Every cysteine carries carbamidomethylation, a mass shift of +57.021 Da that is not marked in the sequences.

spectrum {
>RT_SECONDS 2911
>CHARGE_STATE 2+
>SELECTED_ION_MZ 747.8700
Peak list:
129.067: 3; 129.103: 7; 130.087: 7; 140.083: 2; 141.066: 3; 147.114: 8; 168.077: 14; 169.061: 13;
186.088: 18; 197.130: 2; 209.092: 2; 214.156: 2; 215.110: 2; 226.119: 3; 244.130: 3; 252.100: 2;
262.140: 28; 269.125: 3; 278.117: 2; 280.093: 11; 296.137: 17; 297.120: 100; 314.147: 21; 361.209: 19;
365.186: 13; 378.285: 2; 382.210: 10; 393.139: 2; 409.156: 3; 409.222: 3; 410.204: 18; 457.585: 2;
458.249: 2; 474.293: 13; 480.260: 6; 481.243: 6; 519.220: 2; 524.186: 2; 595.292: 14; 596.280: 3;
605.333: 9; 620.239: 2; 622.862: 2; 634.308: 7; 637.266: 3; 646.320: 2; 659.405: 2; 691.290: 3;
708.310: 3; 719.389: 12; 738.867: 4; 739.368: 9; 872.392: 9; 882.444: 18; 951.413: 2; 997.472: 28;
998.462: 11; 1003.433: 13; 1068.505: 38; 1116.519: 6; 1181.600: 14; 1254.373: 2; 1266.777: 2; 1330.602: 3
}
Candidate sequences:
* QGQLADYNMLVDK: 99%
Chemical formula: C64H103N17O22S
Calculated mass: 1493.7184 Da
Intensity explained: 80%
Bonds covered: 11 of 12
Protein: Intraflagellar transport protein 74 homolog (IFT74, Q96LB3)
Protein positions: 147-159
Peak annotations:
- 147.114: y1 +K
- 262.140: y2 +D
- 361.209: y3 +V
- 474.293: y4 +L
- 605.333: y5 +M
- 719.389: y6 +N
- 882.444: y7 +Y
- 997.472: y8 +D
- 1068.505: y9 +A
- 1181.600: y10 +L
- 186.088: b2 +QG
- 314.147: b3 +Q
- 129.103: y1-H2O
- 130.087: y1-NH3
- 244.130: y2-H2O
- 646.320: y11-H2O^2
- 168.077: b2-H2O
- 169.061: b2-NH3
- 296.137: b3-H2O
- 297.120: b3-NH3
- 409.222: b4-H2O
- 410.204: b4-NH3
- 480.260: b5-H2O
- 481.243: b5-NH3
- 595.292: b6-H2O
- 872.392: b8-H2O
- 1003.433: b9-H2O
- 1116.519: b10-H2O
- 1330.602: b12-H2O
- 738.867: precursor-H2O^2
- 278.117: internal-YN
- 393.139: internal-DYN
- 409.156: internal-YNM
- 524.186: internal-DYNM

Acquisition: Derived from Homo sapiens. Precursor fragmentation: HCD.